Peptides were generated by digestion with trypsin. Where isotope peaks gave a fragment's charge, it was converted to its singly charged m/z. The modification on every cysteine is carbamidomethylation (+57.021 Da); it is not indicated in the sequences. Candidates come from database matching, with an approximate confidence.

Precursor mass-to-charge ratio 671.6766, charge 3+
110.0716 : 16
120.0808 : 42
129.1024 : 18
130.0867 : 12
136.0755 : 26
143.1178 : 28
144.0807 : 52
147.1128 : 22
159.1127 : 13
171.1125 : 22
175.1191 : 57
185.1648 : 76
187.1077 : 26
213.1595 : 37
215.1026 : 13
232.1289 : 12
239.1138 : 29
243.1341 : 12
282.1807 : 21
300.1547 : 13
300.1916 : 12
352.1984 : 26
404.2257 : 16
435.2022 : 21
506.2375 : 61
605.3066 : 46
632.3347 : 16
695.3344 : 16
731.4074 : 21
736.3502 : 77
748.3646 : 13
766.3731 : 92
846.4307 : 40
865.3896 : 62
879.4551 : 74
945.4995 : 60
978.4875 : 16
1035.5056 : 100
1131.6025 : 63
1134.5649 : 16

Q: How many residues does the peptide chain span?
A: It contains 18 residues.

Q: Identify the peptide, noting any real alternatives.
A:
  THIIDDALVGLEMVAMER, probability 99%

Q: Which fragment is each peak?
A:
1035.5056: y9
766.3731: b7
736.3502: y6
185.1648: LV-CO internal
879.4551: b8
865.3896: y7
506.2375: y4
175.1191: y1
605.3066: y5
846.4307: b16-H2O^2
213.1595: LV internal
239.1138: b2
143.1178: GL-CO internal
352.1984: b3
171.1125: GL internal
435.2022: y3
1134.5649: y10
110.0716: imm H
695.3344: b6
300.1547: DAL internal
748.3646: b7-H2O
243.1341: LE internal

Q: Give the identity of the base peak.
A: What appears at m/z 1035.5056 is y9, namely the last 9 residues (GLEMVAMER), charge 1+.

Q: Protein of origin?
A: Ubiquitin-protein ligase E3A (LOC118263371, A0A2H1VIH1, Spodoptera frugiperda), residues 565 to 582.

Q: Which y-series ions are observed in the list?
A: y1, y3, y4, y5, y6, y7, y9 and y10.